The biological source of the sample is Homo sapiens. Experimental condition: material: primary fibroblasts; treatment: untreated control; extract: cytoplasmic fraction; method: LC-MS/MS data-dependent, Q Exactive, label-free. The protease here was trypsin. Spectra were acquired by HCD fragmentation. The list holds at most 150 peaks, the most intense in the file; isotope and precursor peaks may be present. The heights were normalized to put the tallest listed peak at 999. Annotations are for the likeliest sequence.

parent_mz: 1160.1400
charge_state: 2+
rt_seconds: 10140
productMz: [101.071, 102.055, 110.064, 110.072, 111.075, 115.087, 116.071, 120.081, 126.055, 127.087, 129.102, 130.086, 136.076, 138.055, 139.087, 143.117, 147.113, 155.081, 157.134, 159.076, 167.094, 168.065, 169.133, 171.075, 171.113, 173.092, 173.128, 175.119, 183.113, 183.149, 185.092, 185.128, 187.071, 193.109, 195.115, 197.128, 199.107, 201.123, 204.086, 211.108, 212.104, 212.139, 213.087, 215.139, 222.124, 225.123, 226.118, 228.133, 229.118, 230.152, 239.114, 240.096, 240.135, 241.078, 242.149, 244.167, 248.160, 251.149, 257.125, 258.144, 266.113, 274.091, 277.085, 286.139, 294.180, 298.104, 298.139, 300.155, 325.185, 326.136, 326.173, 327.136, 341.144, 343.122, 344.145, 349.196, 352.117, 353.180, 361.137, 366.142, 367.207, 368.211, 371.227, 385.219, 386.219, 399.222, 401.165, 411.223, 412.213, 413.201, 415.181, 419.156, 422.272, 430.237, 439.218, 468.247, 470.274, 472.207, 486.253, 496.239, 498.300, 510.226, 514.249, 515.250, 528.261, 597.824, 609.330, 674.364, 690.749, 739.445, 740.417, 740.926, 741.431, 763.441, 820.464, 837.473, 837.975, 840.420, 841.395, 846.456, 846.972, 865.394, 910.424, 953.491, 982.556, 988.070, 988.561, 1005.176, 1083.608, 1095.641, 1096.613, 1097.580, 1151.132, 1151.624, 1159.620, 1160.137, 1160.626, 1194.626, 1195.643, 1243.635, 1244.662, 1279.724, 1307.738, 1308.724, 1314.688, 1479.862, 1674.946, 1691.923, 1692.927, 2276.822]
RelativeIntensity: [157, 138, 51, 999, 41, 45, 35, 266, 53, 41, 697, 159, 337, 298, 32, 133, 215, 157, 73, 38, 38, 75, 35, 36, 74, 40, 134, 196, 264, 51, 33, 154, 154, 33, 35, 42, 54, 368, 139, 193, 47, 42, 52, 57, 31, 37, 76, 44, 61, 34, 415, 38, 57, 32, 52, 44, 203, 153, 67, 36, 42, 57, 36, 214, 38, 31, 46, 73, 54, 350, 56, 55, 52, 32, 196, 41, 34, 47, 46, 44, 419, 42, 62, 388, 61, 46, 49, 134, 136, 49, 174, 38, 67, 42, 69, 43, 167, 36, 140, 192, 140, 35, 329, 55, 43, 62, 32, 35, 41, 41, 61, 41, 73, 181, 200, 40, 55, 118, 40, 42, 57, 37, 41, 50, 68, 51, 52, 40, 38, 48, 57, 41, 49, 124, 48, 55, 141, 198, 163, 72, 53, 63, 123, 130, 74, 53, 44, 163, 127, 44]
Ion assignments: 101.071 (imm(Q)), 102.055 (a1), 110.072 (imm(H)), 111.075 (imm(H) iso1), 129.102 (y1-H2O), 130.086 (y1-NH3), 147.113 (y1), 201.123 (a2), 211.108 (b2-H2O), 229.118 (b2), 230.152 (y2-H2O), 248.160 (y2), 286.139 (DIG internal), 326.136 (b3-H2O), 326.173 (IPD internal), 327.136 (b3-H2O iso1), 344.145 (b3), 367.207 (y3-H2O), 368.211 (y3-H2O iso1), 385.219 (y3), 386.219 (y3 iso1), 399.222 (DIGI internal), 439.218 (b4-H2O), 486.253 (a5), 496.239 (b5-H2O), 498.300 (y4), 514.249 (b5), 515.250 (b5 iso1), 609.330 (b6-H2O), 739.445 (y6), 837.473 (y15-H2O 2+), 837.975 (y15-H2O 2+ iso1), 988.070 (y18 2+), 1151.132 (parent-NH3 2+), 1151.624 (parent-NH3 2+ iso1), 1479.862 (y13)
Ranking:
* EVDIGIPDATGRLEILQIHTK via the M+1 peak [90%]
PTMs: none; Elemental formula: C102H172N28O33; Theoretical neutral mass: 2317.2642 Da; Intensity explained: 42%; Backbone bonds with an ion: 9 of 20; Source protein: Transitional endoplasmic reticulum ATPase (VCP, P55072); Position in protein: 366-386; Order not shown by the fragments: E1-V2, I4-G5, I6-D8, A9-I15, L16-Q17